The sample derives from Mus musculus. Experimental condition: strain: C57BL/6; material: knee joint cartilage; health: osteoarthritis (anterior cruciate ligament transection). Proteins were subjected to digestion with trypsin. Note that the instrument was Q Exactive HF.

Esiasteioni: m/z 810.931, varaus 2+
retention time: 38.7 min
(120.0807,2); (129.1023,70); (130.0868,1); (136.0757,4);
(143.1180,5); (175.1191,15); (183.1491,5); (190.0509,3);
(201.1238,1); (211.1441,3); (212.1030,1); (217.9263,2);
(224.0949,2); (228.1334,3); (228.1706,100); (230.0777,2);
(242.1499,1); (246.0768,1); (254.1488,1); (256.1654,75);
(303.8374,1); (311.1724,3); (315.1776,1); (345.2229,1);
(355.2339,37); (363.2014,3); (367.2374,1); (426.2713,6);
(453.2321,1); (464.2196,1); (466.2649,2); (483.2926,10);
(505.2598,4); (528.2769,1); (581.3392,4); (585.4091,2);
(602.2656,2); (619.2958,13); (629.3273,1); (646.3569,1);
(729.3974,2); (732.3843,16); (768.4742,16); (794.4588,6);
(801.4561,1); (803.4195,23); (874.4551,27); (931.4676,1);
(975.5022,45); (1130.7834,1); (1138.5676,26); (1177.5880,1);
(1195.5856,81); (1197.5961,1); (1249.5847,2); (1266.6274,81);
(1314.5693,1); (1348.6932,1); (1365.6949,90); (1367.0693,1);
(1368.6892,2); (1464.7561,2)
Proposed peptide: (+57.02)-VVVAGYTAALNC(+57.02)AVR
How sure: 75%
Observed mass: 1619.847 Da
Ion assignments:
mz,ion
129.1023,a1
136.0757,Y immonium
175.1191,y1
228.1334,int. LN
228.1706,a2
256.1654,b2
345.2229,y3
355.2339,b3
426.2713,b4
483.2926,b5
505.2598,y4
602.2656,y5-NH3
619.2958,y5
646.3569,b6
729.3974,b7-H2O
732.3843,y6
803.4195,y7
874.4551,y8
975.5022,y9
1138.5676,y10
1177.5880,y11-H2O
1195.5856,y11
1266.6274,y12
1365.6949,y13
1464.7561,y14